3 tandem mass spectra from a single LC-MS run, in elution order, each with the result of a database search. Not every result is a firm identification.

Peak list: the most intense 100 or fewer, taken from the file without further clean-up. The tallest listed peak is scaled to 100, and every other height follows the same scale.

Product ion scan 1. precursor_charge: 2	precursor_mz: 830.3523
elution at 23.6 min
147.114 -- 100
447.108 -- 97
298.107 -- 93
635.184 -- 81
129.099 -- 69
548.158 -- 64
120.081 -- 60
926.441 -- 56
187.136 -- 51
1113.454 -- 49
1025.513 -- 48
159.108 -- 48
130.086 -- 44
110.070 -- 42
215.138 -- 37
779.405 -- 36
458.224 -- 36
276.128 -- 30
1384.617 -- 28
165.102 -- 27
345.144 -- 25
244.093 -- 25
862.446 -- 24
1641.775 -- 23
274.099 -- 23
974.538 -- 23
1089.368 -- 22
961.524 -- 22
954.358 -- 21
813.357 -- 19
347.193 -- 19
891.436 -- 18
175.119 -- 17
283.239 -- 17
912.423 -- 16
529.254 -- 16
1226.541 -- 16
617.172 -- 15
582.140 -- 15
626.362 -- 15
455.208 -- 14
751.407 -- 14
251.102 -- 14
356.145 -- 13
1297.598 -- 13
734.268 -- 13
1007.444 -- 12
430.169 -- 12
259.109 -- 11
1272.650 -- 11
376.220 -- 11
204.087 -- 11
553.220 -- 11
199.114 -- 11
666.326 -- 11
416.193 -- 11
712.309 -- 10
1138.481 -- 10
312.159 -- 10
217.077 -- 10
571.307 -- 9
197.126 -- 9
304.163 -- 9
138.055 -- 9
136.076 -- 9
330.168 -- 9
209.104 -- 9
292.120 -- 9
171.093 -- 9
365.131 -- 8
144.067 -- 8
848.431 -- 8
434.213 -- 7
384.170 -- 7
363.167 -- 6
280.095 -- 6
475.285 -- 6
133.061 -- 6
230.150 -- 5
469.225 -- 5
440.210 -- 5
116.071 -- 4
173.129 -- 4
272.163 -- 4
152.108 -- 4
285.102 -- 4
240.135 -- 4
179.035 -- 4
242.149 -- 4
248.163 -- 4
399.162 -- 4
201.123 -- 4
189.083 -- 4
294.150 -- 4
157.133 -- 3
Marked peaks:
y1 +K 147.114
y2 +C[Trioxidation] 298.107
y3 +C[Methylthio] 447.108
y4 +T 548.158
y5 +S 635.184
y9 1089.368
b2 +IT 215.138
b3 +D 330.168
b4 +Q 458.224
b5 +I 571.307
b7 +AH 779.405
b8 +M[Oxidation] 926.441
b9 +V 1025.513
y1-NH3 130.086
y2-H2O 280.095
y5-H2O 617.172
b2-H2O 197.126
b3-H2O 312.159
b4-H2O 440.210
b8-CH4SO 862.446
b8-NH3²⁺ 455.208
a7 751.407
int(AH) 209.104
int(QI) 242.149
int(DQ) 244.093
int(HM[Oxidation]) 285.102
int(HM[Oxidation]V) 384.170
int(IAHM[Oxidation]) 469.225
imm. H 110.070
Interpretation: ITDQIAHM[Oxidation]VSTC[Methylthio]C[Trioxidation]K
Chance of being right: 0.80
Not ruled out: n/a
Precursor neutral mass: 1658.690 Da

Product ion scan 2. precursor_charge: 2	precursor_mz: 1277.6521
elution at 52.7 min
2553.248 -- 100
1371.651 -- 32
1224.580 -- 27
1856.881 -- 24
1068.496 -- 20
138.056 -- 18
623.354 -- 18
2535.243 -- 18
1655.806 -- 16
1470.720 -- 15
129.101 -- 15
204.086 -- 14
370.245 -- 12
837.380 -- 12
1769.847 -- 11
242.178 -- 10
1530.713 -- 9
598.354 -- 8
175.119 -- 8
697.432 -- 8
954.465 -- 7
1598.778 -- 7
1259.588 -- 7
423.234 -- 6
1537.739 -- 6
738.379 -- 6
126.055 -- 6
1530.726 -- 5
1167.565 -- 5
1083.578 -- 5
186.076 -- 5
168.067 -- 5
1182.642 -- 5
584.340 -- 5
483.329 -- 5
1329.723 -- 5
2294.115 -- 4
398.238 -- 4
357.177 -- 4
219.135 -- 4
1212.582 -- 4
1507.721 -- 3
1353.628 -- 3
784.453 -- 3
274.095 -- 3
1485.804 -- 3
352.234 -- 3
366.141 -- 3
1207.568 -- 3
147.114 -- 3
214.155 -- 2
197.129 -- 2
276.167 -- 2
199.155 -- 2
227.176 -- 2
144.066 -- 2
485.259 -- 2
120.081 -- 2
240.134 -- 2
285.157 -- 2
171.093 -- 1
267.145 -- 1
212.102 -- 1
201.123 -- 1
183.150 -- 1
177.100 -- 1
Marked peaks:
y1 +R 175.119
y2 +T 276.167
y3 +F 423.234
y5 +SI 623.354
y6 +D 738.379
y8 +SE 954.465
y9 +N 1068.496
y10 +V 1167.565
y11 +G 1224.580
y12 +F 1371.651
y13 +V 1470.720
y14 +Q 1598.778
y15 +G 1655.806
y16 +N 1769.847
y17 +S 1856.881
b3 +LKQ 370.245
b4 +I 483.329
b5 +D 598.354
b6 +V 697.432
b7 +S 784.453
b10 +NGQ 1083.578
b11 +V 1182.642
b12 +F 1329.723
b14 +GV 1485.804
y11-NH3 1207.568
y12-H2O 1353.628
y21-H2O 2294.115
b3-H2O 352.234
int(SI) 201.123
int(GQV) 285.157
int(QID) 357.177
imm. F 120.081
Interpretation: LKQIDVSNGQVFGVNSEDSIFTR via the M+1 peak
Chance of being right: 0.99
Not ruled out: n/a
Monoisotopic mass: 2552.2871 Da; Precursor neutral mass: 2553.290 Da (M+1 peak); Stretches of unproven order: L1-Q3, S16-E17, S19-I20

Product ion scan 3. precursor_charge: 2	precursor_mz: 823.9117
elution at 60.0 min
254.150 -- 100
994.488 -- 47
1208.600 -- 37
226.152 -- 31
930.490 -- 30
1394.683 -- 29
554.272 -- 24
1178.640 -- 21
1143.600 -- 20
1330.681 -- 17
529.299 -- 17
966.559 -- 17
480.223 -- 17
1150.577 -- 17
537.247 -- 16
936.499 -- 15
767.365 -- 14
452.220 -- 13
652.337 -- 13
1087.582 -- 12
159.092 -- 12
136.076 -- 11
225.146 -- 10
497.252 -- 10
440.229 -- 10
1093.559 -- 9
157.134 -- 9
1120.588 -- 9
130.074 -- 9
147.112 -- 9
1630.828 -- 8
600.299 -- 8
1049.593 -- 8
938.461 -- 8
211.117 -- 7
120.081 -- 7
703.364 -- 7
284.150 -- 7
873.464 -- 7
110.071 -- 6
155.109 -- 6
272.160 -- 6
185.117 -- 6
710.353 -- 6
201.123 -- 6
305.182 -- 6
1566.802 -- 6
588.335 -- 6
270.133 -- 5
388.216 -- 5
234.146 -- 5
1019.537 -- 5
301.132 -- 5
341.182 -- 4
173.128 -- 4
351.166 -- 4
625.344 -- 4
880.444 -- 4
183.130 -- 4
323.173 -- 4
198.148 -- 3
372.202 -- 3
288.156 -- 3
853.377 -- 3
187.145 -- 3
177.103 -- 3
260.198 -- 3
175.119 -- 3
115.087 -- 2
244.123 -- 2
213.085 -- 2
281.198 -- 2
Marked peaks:
y1 +K 147.112
y2 +S 234.146
y3 +A 305.182
y4 +M[Oxidation] 452.220
y6 +SI 652.337
y7 +D 767.365
y8 +I 880.444
y10 +GG 994.488
y11 +V 1093.559
y12 +G 1150.577
b2 +[Delta:H(2)C(2)]-IN 254.150
b3 +W 440.229
b4 +G 497.252
b5 +G 554.272
b7 +VG 710.353
y3-NH3 288.156
y4-CH4SO 388.216
y6-CH4SO 588.335
y7-CH4SO 703.364
y9-CH4SO 873.464
y10-CH4SO 930.490
y13-CH4SO 1143.600
b4-NH3 480.223
b5-NH3 537.247
a2 226.152
int(SI-CO) 173.128
int(SI) 201.123
int(NW) 301.132
imm. W 159.092
Interpretation: [Delta:H(2)C(2)]-INWGGVGGIDSIM[Oxidation]ASK
Chance of being right: 0.85
Not ruled out: n/a
Monoisotopic mass: 1645.8134 Da; Precursor neutral mass: 1645.809 Da; Stretches of unproven order: I1-N2, S11-I12

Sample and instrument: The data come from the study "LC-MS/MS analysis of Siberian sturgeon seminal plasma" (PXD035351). Taxonomy: Acipenser baerii. Recorded for this sample: material: seminal plasma; treatment: LH-RH injection. Protein digestion was performed with trypsin. Measurements were performed with Orbitrap Exploris 480 as the instrument.